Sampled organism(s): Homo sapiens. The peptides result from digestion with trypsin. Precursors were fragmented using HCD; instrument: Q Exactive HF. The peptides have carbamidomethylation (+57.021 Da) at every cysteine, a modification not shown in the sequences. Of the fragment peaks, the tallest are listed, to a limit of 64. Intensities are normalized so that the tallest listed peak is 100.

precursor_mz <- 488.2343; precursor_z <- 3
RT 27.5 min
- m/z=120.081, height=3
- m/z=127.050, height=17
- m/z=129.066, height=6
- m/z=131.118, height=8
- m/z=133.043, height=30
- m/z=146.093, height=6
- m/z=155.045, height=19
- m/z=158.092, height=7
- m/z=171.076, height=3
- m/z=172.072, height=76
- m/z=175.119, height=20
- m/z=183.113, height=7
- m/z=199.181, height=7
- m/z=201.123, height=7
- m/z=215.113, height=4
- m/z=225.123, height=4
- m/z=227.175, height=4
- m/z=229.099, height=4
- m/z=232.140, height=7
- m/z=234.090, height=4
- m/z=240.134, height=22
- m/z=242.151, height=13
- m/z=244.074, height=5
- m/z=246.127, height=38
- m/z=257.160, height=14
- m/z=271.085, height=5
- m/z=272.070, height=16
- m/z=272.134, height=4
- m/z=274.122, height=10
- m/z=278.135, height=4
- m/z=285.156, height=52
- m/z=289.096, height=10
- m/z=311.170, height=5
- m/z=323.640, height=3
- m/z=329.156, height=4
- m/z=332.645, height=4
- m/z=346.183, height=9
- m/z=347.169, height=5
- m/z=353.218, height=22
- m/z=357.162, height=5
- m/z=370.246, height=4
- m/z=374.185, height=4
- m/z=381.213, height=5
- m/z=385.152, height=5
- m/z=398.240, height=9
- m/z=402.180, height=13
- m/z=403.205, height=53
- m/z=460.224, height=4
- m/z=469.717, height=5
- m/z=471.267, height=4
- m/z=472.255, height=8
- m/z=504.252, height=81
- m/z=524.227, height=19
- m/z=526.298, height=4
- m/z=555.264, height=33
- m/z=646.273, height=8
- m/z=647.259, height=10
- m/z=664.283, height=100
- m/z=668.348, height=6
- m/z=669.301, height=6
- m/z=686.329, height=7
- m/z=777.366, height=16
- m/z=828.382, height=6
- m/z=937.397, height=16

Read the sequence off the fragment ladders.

Precursor: m/z 488.2343; charge: 3+; neutral mass: 1461.681 Da.

y fragments, read from the C-terminus, starting with one water and one proton (19.018):
y1 175.119: +156.101 = R
y2 232.140: +57.021 = G
y3 346.183: +114.043 = N
y4 403.205: +57.022 = G
y5 504.252: +101.047 = T
y6 664.283: +160.031 = C(+57.02)
y7 777.366: +113.083 = L/I
y8 937.397: +160.031 = C(+57.02)
Subtracting the last y ion from MH+: 525.29 = an unresolved gap

For the b series, read from the N-terminus and start from a proton (1.007):
b2 172.072: +171.065 = a gap consistent with G + N
b3 285.156: +113.084 = L/I
b4 398.240: +113.084 = L/I
b5 526.298: +128.058 = Q
b6 686.329: +160.031 = C(+57.02)

What the steps support is {171.065}LLQCLCTGNGR; they leave the rest open. L = Leu or Ile.

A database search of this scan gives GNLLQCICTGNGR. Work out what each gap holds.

171.065: GN, 171.064 by calculation
The peptide's calculated mass is 1461.682 Da.

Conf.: 99%
Fragment annotation:
ion	m/z
y1	175.119
y2	232.140
y3	346.183
y4	403.205
y5	504.252
y6	664.283
y6++	332.645
y7	777.366
y8	937.397
b2	172.072
b3	285.156
b4	398.240
b5	526.298
b6	686.329
y1-NH3	158.092
y2-NH3	215.113
y3-NH3	329.156
y6-H2O	646.273
y6-NH3	647.259
y6-H2O++	323.640
y9-H2O++	524.227
b2-NH3	155.045
b4-NH3	381.213
b6-NH3	669.301
a3	257.160
a4	370.246
internal LL-CO	199.181
internal LL	227.175
internal LQ	242.151
internal CI-CO	246.127
internal CI	274.122
internal QC	289.096
internal LQC	402.180
Imm-C(cam)	133.043